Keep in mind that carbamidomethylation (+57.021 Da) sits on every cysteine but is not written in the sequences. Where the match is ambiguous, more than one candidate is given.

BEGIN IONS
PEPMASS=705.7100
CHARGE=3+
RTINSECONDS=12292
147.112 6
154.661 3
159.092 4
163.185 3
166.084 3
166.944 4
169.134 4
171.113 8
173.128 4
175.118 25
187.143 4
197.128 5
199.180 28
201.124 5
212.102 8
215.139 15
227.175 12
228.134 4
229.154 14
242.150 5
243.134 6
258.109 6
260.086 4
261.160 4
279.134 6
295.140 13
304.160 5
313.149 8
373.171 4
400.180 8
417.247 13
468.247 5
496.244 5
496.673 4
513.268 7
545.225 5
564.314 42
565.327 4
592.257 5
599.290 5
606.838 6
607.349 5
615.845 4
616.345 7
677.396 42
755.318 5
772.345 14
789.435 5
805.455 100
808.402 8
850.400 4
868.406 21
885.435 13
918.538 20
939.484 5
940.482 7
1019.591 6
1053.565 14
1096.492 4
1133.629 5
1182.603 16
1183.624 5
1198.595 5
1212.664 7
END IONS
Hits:
- LGDNLGSDLPNTLQIFLER | very strong
Modifications: none
Elemental formula: C93H151N25O31
Monoisotopic mass: 2114.1008 Da
Precursor error: +3.5 ppm
Share of listed intensity explained: 67%
Backbone bonds with an ion: 14 of 18
Species: Homo sapiens
Measured neutral mass: 2114.108 Da
Residues whose order the peaks leave open: L1-G2, D3-N4, G6-D8
Marked peaks: 171.113 = b2; 175.118 = y1; 187.143 = internal TL-CO; 197.128 = internal TL-H2O; 212.102 = internal PN; 215.139 = internal TL; 228.134 = internal NL; 242.150 = internal LQ; 243.134 = internal LE; 260.086 = internal GSD; 261.160 = internal IF; 295.140 = internal PNT-H2O; 304.160 = y2; 313.149 = internal PNT; 373.171 = internal LGSD; 400.180 = b4; 417.247 = y3; 496.244 = b5-NH3; 513.268 = b5; 564.314 = y4; 606.838 = y10-H2O++; 615.845 = y10++; 677.396 = y5; 755.318 = b8-NH3; 772.345 = b8; 805.455 = y6; 868.406 = b9-NH3; 885.435 = b9; 918.538 = y7; 1019.591 = y8; 1133.629 = y9; 1212.664 = y10-H2O

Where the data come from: The specimen is from Homo sapiens. Conditions of this sample: material: cultured cells; medium: RPMI 1640 with 10% fetal calf serum. Note that fragmentation was by HCD.